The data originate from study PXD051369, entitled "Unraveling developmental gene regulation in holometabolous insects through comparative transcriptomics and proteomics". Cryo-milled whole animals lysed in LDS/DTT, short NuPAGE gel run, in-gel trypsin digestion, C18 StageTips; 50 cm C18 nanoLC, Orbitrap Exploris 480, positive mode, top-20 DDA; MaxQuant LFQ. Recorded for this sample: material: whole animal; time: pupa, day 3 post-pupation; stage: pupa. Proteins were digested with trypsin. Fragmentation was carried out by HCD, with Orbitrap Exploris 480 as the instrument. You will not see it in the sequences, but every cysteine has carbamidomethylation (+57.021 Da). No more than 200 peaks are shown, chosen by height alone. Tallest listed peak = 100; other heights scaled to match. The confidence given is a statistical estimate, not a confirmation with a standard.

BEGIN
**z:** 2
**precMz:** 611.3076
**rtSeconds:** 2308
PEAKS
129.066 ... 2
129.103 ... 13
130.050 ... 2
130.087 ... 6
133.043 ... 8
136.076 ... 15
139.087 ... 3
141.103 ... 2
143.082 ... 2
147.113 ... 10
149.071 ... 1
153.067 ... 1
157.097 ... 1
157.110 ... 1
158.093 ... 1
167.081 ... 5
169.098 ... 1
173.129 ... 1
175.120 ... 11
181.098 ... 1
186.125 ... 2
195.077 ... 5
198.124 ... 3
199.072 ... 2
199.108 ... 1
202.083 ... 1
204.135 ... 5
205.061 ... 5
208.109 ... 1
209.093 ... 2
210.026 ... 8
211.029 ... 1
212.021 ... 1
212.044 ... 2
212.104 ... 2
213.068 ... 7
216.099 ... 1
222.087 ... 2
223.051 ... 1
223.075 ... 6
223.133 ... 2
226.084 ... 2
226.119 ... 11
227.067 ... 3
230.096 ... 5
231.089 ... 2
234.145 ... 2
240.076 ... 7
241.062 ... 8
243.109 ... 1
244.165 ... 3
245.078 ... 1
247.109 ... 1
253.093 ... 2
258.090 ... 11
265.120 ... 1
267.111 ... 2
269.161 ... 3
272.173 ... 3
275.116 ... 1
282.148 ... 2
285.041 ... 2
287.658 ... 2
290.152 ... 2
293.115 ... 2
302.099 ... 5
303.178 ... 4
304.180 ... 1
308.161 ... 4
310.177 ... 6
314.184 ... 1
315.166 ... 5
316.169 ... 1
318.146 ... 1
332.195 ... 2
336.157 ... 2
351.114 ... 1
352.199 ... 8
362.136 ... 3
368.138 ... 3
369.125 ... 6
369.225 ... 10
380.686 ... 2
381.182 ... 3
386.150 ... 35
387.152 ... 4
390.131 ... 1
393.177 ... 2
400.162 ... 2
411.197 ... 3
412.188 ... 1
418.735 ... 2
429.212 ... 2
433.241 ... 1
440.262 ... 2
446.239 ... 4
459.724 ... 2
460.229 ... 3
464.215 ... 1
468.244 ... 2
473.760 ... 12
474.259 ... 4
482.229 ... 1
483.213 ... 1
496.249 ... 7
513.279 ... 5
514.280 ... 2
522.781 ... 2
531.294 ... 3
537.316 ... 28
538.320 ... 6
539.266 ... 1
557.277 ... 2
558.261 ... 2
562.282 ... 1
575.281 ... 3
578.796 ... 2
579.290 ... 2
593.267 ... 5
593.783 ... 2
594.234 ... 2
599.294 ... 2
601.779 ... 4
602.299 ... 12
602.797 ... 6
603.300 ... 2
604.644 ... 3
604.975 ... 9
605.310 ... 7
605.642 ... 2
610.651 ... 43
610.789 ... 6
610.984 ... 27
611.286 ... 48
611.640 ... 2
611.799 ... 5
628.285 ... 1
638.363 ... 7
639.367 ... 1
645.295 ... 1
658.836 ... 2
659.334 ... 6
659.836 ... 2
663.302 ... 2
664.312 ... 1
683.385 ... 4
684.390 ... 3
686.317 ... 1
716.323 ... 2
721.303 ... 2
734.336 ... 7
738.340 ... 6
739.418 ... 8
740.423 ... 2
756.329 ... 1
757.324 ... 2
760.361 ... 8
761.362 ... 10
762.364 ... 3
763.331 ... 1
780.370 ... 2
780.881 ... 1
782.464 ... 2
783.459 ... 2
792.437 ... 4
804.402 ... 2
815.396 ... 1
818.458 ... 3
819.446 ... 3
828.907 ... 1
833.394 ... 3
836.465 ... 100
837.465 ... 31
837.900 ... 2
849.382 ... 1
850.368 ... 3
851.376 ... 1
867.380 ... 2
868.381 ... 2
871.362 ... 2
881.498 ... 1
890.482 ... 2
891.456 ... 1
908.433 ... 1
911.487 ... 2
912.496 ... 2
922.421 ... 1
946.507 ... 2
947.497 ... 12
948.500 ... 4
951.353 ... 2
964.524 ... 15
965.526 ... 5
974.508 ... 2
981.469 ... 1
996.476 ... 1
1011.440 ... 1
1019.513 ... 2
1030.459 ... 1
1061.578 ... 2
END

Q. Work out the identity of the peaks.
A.
a1	133.043
int PA-28	141.103
y1-18	157.110
y1-17	158.093
int PA	169.098
y1	175.120
int PT-18	181.098
int PQ-28	198.124
int PT	199.108
int PQ	226.119
a2	230.096
b2	258.090
y5^2	269.161
y2	272.173
y3-17	352.199
b3-18	368.138
b3-17	369.125
y3	369.225
b3	386.150
b3+i	387.152
y8^2	418.735
y4	440.262
int PTTPA	468.244
y9-18^2	473.760
y9-18^2+i	474.259
y10-17^2	522.781
y10^2	531.294
y5	537.316
y5+i	538.320
parent-18^2	602.299
parent-18^2+i	602.797
parent-18^2+2i	603.300
y6	638.363
y6+i	639.367
y7	739.418
y7+i	740.423
y8-18	818.458
y8	836.465
y8+i	837.465
y9-18	946.507
y9-17	947.497
y9-17+i	948.500
y9	964.524
y9+i	965.526
y10	1061.578

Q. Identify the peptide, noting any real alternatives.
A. CPQPTTPAPPR - 99%

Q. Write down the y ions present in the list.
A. y1, y2, y3, y4, y5, y6, y7, y8, y9 and y10.

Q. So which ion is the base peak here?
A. Peak m/z 836.465 -> y8: the last 8 residues (PTTPAPPR), charge 1+.

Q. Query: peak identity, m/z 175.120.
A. That peak, m/z 175.120, is y1: the last residue (R), charge 1+.